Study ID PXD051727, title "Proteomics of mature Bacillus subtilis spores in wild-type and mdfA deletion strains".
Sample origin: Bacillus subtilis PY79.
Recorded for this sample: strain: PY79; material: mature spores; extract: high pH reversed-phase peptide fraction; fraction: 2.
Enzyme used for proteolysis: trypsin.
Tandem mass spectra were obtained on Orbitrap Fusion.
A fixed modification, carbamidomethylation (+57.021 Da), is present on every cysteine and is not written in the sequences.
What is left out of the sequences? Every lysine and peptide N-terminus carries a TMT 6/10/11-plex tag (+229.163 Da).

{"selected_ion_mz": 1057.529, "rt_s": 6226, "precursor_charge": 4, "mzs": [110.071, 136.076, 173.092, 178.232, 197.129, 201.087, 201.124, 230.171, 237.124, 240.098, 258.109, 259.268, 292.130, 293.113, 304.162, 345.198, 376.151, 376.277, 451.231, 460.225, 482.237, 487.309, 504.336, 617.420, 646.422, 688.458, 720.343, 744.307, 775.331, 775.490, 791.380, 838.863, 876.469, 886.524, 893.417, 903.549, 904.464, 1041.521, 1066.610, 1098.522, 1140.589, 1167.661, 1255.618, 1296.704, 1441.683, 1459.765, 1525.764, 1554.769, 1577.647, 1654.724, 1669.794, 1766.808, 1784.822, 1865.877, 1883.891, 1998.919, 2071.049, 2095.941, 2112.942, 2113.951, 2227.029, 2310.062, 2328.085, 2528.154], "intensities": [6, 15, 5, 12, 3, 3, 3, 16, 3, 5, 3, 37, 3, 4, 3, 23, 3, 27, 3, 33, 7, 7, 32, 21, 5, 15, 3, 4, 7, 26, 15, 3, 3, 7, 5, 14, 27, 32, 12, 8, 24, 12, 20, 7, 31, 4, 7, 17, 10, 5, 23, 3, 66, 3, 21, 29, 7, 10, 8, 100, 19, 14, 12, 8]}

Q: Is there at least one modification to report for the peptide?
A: Reportable modification: yes; deamidation on N1.

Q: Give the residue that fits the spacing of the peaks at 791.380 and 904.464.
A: The spacing comes out at 113.084. That corresponds to leucine or isoleucine (L/I), residue mass 113.084.

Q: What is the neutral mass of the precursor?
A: Take the m/z, subtract 1.00728, multiply what remains by 4, and you get 4226.087 Da.

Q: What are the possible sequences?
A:
1) N(deam)DPYALHVNGEIDDVDDITAEQLYETYQSAIQK (almost certain, 99%)

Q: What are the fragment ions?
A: y1 = 376.277 | y2 = 504.336 | y3 = 617.420 | y4 = 688.458 | y5 = 775.490 | y6 = 903.549 | y7 = 1066.610 | y8 = 1167.661 | y9 = 1296.704 | y10 = 1459.765 | b1 = 345.198 | b2 = 460.225 | b4 = 720.343 | b5 = 791.380 | b6 = 904.464 | b7 = 1041.521 | b8 = 1140.589 | y2-NH3 = 487.309 | y6-NH3 = 886.524 | b14-NH3 = 1766.808 | b15-NH3 = 1865.877 | b17-NH3 = 2095.941 | b19-NH3 = 2310.062 | a6 = 876.469 | internal TA = 173.092 | internal AE = 201.087 | internal EQ-H2O = 240.098 | internal EQ = 258.109 | internal YQ = 292.130 | internal YE = 293.113 | internal DPY = 376.151 | immonium H = 110.071 | immonium Y = 136.076 | whole tag = 230.171

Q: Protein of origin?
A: Probable inactive metalloprotease YmfF (ymfF, O31764), residues 168 to 200.

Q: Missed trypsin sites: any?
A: None present.

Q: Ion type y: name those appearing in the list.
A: y1, y2, y3, y4, y5, y6, y7, y8, y9 and y10.

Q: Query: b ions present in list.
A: b1, b2, b4, b5, b6, b7 and b8.